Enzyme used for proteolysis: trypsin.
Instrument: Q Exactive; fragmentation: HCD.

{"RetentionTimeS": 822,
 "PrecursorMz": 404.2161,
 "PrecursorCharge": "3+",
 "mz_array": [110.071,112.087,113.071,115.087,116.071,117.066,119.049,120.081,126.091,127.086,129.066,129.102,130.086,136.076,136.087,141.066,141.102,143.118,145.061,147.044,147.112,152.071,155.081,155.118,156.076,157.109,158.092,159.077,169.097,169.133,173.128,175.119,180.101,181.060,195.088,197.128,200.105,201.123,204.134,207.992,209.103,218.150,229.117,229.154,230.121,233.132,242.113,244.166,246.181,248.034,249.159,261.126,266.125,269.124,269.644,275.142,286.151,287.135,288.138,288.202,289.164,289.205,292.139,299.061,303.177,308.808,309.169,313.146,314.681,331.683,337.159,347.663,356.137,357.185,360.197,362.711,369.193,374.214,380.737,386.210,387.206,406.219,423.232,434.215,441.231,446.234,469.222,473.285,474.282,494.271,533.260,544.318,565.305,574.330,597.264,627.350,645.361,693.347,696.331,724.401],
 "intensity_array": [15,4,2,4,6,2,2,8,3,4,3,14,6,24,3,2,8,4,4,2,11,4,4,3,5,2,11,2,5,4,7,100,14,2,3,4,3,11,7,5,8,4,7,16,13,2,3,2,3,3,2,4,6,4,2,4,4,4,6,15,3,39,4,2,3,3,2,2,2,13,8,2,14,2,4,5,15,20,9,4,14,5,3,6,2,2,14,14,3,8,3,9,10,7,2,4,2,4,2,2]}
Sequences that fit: {"AHM[Oxidation]LPATVAQR": 0.60, "SHMLPATVAQR": 0.35}
Observed mass: 1209.626 Da
Identified fragments under the best match: {"H immonium": 110.071, "R-NH3 immonium": 112.087, "y1-H2O": 157.109, "y1-NH3": 158.092, "y1": 175.119, "b2": 209.103, "y2-NH3": 286.151, "b3-CH4SO": 292.139, "y2": 303.177, "b3": 356.137, "y3-NH3": 357.185, "y7-H2O^2": 362.711, "y3": 374.214, "b4": 469.222, "y4": 473.285, "y5": 574.330, "y6-H2O": 627.350, "y6": 645.361}